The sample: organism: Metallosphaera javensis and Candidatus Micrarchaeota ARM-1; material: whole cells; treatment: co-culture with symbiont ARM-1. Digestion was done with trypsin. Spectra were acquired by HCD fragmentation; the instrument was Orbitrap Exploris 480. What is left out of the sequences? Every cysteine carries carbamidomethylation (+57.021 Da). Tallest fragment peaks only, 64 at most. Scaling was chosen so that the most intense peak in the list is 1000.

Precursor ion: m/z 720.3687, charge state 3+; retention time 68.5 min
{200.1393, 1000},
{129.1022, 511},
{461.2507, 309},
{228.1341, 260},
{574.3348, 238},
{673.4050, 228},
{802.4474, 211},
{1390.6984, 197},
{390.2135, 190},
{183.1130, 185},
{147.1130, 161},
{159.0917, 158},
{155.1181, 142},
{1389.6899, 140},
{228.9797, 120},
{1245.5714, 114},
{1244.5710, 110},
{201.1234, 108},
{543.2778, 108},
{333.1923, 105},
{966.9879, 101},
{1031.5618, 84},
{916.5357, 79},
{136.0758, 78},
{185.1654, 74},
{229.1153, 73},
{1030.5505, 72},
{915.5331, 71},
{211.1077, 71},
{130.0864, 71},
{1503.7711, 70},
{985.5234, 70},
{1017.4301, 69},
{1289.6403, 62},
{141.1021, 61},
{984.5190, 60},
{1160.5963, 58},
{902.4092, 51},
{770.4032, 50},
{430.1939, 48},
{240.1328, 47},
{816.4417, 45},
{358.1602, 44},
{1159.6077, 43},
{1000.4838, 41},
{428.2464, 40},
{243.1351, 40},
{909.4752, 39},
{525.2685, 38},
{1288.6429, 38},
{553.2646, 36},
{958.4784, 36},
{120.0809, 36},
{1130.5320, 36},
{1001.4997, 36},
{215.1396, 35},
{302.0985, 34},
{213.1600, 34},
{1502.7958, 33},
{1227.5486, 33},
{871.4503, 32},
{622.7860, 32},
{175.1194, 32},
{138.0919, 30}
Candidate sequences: {"NLDGEKITEEDLEVIAGWK": "very strong"}
Molecular formula: C95H151N23O34
Calculated monoisotopic mass: 2158.0794 Da
Precursor error: +2.3 ppm
Intensity explained: 72%
Bond coverage: 13 of 18
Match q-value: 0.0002
Residues the ladder does not order: N1-L2, D3-I7
Ions assigned:
| m/z | ion |
|---|---|
| 129.1022 | y(1)-H2O |
| 130.0864 | y(1)-NH3 |
| 147.1130 | y(1) |
| 159.0917 | immonium W |
| 185.1654 | int(VI-CO) |
| 200.1393 | a(2) |
| 211.1077 | b(2)-NH3 |
| 213.1600 | int(VI) |
| 215.1396 | int(IT) |
| 228.1341 | b(2) |
| 243.1351 | int(LE) |
| 302.0985 | int(DGE) |
| 333.1923 | y(2) |
| 358.1602 | int(EDL) |
| 390.2135 | y(3) |
| 430.1939 | int(DGEK) |
| 461.2507 | y(4) |
| 574.3348 | y(5) |
| 622.7860 | b(11)++ |
| 673.4050 | y(6) |
| 770.4032 | b(7) |
| 802.4474 | y(7) |
| 871.4503 | b(8) |
| 915.5331 | y(8) |
| 916.5357 | y(8) M+1 |
| 1000.4838 | b(9) |
| 1030.5505 | y(9) |
| 1031.5618 | y(9) M+1 |
| 1159.6077 | y(10) |
| 1227.5486 | b(11)-NH3 |
| 1244.5710 | b(11) |
| 1245.5714 | b(11) M+1 |
| 1288.6429 | y(11) |
| 1389.6899 | y(12) |
| 1390.6984 | y(12) M+1 |